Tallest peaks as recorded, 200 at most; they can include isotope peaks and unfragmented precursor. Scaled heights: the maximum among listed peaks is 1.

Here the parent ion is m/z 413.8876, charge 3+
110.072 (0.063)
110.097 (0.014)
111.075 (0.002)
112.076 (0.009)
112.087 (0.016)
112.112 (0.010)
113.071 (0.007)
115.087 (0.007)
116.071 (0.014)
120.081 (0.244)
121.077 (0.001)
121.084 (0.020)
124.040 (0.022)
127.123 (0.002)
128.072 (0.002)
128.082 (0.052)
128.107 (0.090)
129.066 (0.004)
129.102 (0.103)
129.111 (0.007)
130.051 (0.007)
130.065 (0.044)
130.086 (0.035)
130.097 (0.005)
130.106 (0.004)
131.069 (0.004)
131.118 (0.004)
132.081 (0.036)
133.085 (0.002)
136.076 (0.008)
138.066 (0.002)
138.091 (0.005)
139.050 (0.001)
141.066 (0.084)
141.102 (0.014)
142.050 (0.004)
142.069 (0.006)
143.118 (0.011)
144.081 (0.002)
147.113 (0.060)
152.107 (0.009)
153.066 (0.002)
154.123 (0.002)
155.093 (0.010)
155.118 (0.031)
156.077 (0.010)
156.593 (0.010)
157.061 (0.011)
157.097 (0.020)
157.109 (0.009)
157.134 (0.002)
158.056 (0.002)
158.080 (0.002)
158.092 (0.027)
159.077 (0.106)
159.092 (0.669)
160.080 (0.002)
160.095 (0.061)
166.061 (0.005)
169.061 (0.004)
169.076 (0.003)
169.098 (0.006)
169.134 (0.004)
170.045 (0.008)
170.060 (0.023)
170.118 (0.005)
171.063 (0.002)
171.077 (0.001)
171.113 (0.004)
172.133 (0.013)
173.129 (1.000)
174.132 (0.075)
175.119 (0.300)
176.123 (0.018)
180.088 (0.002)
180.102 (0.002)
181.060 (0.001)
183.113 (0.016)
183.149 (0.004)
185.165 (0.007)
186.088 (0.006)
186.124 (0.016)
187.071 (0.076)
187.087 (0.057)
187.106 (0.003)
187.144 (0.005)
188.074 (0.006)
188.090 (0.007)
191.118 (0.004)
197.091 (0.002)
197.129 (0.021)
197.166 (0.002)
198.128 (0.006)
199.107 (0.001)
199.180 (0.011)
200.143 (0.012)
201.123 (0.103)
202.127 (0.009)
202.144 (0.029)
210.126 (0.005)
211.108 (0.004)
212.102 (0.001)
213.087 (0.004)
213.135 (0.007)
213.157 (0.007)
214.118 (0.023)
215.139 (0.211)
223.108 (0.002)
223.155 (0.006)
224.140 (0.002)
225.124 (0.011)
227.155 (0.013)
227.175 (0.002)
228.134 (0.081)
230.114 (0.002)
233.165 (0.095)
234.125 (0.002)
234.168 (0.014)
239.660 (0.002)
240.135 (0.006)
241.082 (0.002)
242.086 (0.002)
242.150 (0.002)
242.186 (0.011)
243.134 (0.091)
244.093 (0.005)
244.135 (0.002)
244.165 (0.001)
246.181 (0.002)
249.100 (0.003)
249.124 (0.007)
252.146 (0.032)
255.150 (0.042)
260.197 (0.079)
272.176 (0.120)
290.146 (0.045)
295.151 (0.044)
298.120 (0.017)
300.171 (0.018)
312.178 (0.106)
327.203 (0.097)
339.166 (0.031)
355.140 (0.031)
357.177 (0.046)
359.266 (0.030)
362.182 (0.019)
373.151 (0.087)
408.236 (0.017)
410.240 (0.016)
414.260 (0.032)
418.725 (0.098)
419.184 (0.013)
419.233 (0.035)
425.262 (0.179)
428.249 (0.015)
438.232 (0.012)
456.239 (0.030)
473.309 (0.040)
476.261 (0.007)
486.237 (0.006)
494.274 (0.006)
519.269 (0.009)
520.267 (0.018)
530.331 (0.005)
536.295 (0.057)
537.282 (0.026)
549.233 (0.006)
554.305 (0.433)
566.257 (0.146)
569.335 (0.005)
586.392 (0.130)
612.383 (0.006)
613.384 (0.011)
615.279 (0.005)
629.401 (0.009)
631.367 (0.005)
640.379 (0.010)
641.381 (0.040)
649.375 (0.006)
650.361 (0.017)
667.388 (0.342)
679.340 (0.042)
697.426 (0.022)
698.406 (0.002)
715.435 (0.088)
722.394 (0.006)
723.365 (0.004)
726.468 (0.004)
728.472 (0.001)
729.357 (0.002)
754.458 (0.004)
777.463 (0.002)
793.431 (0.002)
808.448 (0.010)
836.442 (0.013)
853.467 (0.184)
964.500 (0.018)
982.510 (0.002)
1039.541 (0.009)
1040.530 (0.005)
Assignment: TVGEWIELHR
Est. probability: 0.99
Also possible: -
PTMs: none
Calculated mass: 1238.6408 Da
Share of listed intensity explained: 64%
Residues the ladder does not order: T1-V2
Fragment assignments: a2 at 173.129; imm W at 159.092; y4 at 554.305; y5 at 667.388; y1 at 175.119; internal IE-CO at 215.139; y6 at 853.467; y3 at 425.262; internal WI-CO at 272.176; internal GE-CO at 159.077; y2 at 312.178; internal VG-CO at 129.102; b2 at 201.123; y6-NH3^2 at 418.725; internal IE at 243.134; internal GEW at 373.151; internal GE at 187.071; a2 iso1 at 174.132; imm H at 110.072; imm W iso1 at 160.095; y4-H2O at 536.295; y2-NH3 at 295.151; internal GEW-H2O at 355.140; y1-NH3 at 158.092; y4-NH3 at 537.282; internal VG at 157.097; y8^2 at 520.267; internal WI at 300.171; y7-H2O at 964.500; y1 iso1 at 176.123; y3-NH3 at 408.236; y5-NH3 at 650.361; b2-H2O at 183.113; imm R-NH3 at 112.087; y6-NH3 at 836.442; internal IE-H2O at 225.124; y2^2 at 156.593; y1-H2O at 157.109; b2 iso1 at 202.127; y8 at 1039.541; y3^2 at 213.135; internal GEWI at 486.237; b3-H2O at 240.135; y5-H2O at 649.375; internal GE-H2O at 169.061; y7 at 982.510; imm H iso1 at 111.075; internal GE-CO iso1 at 160.080; internal IE iso1 at 244.135

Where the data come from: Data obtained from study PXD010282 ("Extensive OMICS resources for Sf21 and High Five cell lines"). The study covers Spodoptera frugiperda and Trichoplusia ni. Protein digestion was performed with trypsin. Fragment peaks have been charge-reduced to 1+ wherever their charge could be determined.